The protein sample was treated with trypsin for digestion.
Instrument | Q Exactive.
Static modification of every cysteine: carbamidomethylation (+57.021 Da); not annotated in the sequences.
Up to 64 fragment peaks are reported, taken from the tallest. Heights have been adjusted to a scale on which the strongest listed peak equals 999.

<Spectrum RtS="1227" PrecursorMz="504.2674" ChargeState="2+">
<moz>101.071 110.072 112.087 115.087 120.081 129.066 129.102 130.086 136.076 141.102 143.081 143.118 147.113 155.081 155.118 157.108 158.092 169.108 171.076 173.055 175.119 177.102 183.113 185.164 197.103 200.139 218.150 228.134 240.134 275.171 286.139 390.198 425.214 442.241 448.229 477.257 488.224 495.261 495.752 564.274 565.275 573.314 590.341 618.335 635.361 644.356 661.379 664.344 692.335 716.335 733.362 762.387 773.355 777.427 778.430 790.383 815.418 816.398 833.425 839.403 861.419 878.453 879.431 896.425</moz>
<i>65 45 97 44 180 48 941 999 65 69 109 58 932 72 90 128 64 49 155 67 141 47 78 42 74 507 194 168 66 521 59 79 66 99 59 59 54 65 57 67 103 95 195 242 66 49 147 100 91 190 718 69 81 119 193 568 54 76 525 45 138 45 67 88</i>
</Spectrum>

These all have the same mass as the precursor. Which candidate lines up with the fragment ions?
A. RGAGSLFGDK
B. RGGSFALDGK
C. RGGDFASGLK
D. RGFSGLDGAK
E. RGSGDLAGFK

D; RGFSGLDGAK.

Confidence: 0.99
Ion assignments:
101.07 → internal GA-CO
112.09 → imm(R-NH3)
120.08 → imm(F)
129.07 → internal GA
129.10 → y1-H2O
130.09 → y1-NH3
147.11 → y1
173.06 → internal DG
197.10 → b2-NH3
200.14 → y2-H2O
218.15 → y2
275.17 → y3
286.14 → internal GLD
390.20 → y4
448.23 → b4
488.22 → b5-NH3
495.26 → prec-H2O²⁺
495.75 → prec-NH3²⁺
590.34 → a6
618.34 → b6
716.34 → b7-NH3
733.36 → b7
762.39 → a8
773.36 → b8-NH3
790.38 → b8
833.43 → a9
861.42 → b9